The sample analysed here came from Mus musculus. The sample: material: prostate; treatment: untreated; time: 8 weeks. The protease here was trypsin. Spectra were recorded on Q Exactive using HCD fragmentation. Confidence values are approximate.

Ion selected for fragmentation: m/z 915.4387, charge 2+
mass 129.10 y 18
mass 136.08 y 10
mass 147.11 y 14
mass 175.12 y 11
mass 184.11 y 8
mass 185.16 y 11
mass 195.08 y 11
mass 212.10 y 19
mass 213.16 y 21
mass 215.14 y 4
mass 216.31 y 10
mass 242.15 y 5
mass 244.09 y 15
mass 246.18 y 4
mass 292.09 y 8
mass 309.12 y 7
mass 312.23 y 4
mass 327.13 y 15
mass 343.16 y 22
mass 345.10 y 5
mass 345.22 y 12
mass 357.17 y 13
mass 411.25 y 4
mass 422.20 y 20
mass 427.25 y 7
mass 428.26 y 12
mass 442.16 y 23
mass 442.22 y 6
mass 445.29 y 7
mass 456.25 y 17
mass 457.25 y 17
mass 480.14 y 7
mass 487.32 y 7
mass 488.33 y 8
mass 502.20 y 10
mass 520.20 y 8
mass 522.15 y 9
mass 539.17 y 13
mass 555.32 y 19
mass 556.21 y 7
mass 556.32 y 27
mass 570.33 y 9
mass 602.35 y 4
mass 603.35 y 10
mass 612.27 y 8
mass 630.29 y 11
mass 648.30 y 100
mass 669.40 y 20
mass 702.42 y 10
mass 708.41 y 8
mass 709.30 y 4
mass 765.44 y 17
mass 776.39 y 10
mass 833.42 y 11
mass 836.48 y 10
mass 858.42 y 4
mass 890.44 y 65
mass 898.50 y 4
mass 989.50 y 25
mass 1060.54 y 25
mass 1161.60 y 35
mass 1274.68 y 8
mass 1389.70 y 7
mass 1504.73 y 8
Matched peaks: 147.11 [y1+ +K], 422.20 [y3+ +GW[+31.9898]], 648.30 [y5+ +PE], 776.39 [y6+ +K], 833.42 [y7+ +G], 890.44 [y8+ +G], 989.50 [y9+ +V], 1060.54 [y10+ +A], 1161.60 [y11+ +T], 1274.68 [y12+ +L], 1389.70 [y13+ +D], 1504.73 [y14+ +D], 858.42 [y16++ +PN], 212.10 [b2+ +NP], 129.10 [y1-H2O+], 630.29 [y5-H2O+], 195.08 [b2-NH3+], 309.12 [b3-NH3+], 539.17 [b5-NH3+], 184.11 [a2+], 215.14 [internal-LT], 327.13 [internal-PND], 345.10 [internal-NDD], 442.16 [internal-PNDD], 502.20 [internal-PEGW[+31.9898]]
What it could be:
#1 NPNDDLTAVGGKPEGW[+31.9898]K (confidence 0.90)
Mods: dioxidation on W16
Elemental formula: C78H120N22O29
Theoretical neutral mass: 1828.8592 Da
Error: +2.0 ppm
Bond coverage: 14 of 16
Residues the ladder does not order: P13-E14, G15-W16